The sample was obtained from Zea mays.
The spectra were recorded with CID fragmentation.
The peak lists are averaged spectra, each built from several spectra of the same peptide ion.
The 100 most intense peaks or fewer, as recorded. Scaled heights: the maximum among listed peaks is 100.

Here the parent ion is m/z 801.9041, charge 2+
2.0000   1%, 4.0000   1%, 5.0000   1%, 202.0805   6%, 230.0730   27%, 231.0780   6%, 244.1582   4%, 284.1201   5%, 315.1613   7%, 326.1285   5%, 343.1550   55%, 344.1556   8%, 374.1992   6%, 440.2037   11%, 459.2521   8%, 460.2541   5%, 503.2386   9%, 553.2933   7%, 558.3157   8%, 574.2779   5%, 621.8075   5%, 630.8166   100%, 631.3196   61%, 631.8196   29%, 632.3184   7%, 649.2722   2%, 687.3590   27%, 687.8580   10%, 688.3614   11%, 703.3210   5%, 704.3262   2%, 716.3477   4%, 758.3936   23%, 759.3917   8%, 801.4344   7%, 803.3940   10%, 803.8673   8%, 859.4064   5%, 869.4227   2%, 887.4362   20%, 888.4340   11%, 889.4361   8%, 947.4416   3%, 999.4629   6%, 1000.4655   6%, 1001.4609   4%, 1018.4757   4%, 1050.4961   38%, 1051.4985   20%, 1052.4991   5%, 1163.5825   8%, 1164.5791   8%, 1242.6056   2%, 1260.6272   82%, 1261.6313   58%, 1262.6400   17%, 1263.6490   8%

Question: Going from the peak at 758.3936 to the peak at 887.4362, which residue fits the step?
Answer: Delta = 129.0426; match: glutamate (E) (residue mass 129.0426).

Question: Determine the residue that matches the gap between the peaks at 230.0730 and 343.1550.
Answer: A residue mass of 113.0841, that of leucine or isoleucine (L/I), matches the observed gap of 113.0820.

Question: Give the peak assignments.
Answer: 244.1582: y2 +PK; 459.2521: y5 +GSA; 558.3157: y6 +V; 687.3590: y7 +E; 758.3936: y8 +A; 887.4362: y9 +E; 1050.4961: y10 +Y; 1163.5825: y11 +I; 1260.6272: y12 +P; 630.8166: y12 2+; 230.0730: b2 +ND; 343.1550: b3 +I; 440.2037: b4 +P; 553.2933: b5 +I; 716.3477: b6 +Y; 869.4227: y9-H2O; 1242.6056: y12-H2O; 621.8075: y12-H2O 2+; 326.1285: b3-NH3; 202.0805: a2; 315.1613: a3; 688.3614: a6; 374.1992: PIY internal; 503.2386: PIYE internal; 574.2779: PIYEA internal; 703.3210: PIYEAE internal; 231.0780: b2 isotope; 344.1556: b3 isotope; 460.2541: y5 isotope; 631.3196: y12 2+ isotope; 631.8196: y12 2+ 2nd isotope; 632.3184: y12 2+ 3rd isotope; 704.3262: PIYEAE internal isotope; 759.3917: y8 isotope; 888.4340: y9 isotope; 889.4361: y9 2nd isotope; 1051.4985: y10 isotope; 1052.4991: y10 2nd isotope; 1164.5791: y11 isotope; 1261.6313: y12 isotope; 1262.6400: y12 2nd isotope; 1263.6490: y12 3rd isotope

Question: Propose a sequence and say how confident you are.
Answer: NDIPIYEAEVGSAPK
Conf.: 99%
Could also be: none